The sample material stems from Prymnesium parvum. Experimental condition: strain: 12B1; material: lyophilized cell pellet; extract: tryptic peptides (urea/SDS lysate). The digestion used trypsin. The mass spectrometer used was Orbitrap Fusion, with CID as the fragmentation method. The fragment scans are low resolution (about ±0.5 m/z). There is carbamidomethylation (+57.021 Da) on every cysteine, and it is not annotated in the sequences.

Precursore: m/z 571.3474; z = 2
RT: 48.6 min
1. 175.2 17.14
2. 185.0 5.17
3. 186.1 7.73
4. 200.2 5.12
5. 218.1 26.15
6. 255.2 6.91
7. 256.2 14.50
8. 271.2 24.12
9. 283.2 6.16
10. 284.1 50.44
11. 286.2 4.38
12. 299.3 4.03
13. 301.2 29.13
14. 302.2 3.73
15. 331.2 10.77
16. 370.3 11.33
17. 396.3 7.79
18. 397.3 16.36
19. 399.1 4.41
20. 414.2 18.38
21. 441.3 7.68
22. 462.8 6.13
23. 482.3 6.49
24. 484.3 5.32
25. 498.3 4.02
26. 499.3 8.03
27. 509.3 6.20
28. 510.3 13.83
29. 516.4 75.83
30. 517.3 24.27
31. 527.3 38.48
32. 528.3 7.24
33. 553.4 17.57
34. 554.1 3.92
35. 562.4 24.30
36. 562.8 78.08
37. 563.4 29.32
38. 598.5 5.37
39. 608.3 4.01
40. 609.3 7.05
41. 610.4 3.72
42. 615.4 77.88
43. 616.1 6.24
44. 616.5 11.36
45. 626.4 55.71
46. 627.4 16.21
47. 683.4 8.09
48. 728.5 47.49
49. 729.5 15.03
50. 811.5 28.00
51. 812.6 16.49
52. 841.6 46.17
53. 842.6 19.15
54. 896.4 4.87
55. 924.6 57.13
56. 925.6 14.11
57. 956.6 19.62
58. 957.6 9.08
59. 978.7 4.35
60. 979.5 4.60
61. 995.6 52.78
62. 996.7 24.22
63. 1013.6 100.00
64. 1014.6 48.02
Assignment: DAKVIVGQAIK
ID confidence: about even, 55%
Runners-up: DAKVVIGQAIK, less likely, 15%
The order of two neighbouring residues is in doubt.
Ion assignments (best match): 331.2 = y3; 516.4 = y5; 615.4 = y6; 728.5 = y7; 414.2 = b4; 527.3 = b5; 626.4 = b6; 683.4 = b7; 811.5 = b8; 995.6 = b10; 441.3 = y4-H2O; 396.3 = b4-H2O; 397.3 = b4-NH3; 509.3 = b5-H2O; 510.3 = b5-NH3; 608.3 = b6-H2O; 609.3 = b6-NH3; 978.7 = b10-NH3; 499.3 = y5-NH3 or a5; 562.4 = precursor-H2O++; 517.3 = y5 M+1; 528.3 = b5 M+1; 610.4 = b6-NH3 M+1; 627.4 = b6 M+1; 729.5 = y7 M+1; 812.6 = b8 M+1; 996.7 = b10 M+1